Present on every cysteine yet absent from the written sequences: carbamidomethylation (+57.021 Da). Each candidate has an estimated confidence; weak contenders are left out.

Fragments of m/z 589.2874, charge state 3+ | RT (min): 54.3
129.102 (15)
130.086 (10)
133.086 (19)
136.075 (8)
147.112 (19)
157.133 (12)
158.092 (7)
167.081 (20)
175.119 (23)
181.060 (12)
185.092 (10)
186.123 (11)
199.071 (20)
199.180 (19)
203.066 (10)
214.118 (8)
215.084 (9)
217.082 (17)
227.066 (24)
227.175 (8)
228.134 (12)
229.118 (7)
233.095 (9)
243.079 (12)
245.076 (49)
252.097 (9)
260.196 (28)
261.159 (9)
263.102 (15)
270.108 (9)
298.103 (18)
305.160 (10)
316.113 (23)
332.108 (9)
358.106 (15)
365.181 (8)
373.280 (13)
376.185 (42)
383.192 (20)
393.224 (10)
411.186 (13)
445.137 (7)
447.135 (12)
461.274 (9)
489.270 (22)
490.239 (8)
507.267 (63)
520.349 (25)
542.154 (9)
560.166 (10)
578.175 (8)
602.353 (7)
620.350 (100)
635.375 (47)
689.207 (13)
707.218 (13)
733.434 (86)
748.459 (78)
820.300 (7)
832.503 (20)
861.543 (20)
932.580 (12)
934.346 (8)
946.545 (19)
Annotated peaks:
y1 +R 175.119
y3 +AF 393.224
y4 +N 507.267
y5 +I 620.350
y6 +L 733.434
y7 +V 832.503
y8 +N 946.545
b5 578.175
b6 +E 707.218
b7 +I 820.300
b8 +N 934.346
y1-NH3 158.092
y2-NH3 305.160
y4-NH3 490.239
b2-H2O 243.079
b3-H2O 358.106
b4-H2O 445.137
b5-H2O 560.166
b6-H2O 689.207
a2 233.095
int SDE 332.108
int DSDE 447.135
Interpretation: EMDSDEINVLINAFR
How sure: confident, 99%
Chemical formula: C75H120N20O27S
Mass error: +2.9 ppm
Intensity explained: 39%
Bond coverage: 9 of 14
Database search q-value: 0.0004
Organism: Acetivibrio thermocellus
Observed mass: 1764.840 Da

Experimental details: Experimental condition: organism: SEM1b microbial consortium (Ruminiclostridium thermocellum, Coprothermobacter proteolyticus, Methanothermobacter thermautotrophicus and others); material: cells from culture; medium: spruce cellulose medium; time: 18 h. Cleaved with trypsin. How were the spectra acquired? On Q Exactive, using HCD.